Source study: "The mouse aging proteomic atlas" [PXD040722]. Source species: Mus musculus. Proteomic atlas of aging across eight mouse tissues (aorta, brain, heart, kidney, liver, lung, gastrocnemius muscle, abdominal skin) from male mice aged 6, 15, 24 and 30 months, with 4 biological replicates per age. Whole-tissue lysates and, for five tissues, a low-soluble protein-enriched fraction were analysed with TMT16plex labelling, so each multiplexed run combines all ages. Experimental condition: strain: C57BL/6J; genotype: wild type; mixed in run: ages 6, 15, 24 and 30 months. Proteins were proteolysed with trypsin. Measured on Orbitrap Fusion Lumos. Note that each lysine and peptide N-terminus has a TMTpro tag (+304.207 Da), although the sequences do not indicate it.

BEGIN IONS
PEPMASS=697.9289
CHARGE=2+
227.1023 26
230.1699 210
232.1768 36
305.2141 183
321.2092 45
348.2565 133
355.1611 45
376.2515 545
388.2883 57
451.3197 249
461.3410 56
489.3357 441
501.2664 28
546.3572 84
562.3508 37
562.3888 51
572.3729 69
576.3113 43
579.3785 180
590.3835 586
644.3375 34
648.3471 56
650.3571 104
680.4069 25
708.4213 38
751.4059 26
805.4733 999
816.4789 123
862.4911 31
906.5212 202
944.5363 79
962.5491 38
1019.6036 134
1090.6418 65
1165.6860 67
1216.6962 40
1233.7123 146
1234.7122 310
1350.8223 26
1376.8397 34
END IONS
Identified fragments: internal PE (227.1023), whole tag (305.2141), a1 (348.2565), internal PEQ (355.1611), b1 (376.2515), y1 (451.3197), a2 (461.3410), b2 (489.3357), y2-NH3 (562.3508), a3 (562.3888), b3-H2O (572.3729), y2 (579.3785), b3 (590.3835), y3 (708.4213), y4 (805.4733), b5 (816.4789), y5 (906.5212), b6 (944.5363), y6 (1019.6036)
Peptide call: ALTPEQK
Reliability: high
PTMs: only the fixed ones; Precursor mass error: +0.5 ppm; Share of listed intensity explained: 73%; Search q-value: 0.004; Cleavage: one end was not made by the enzyme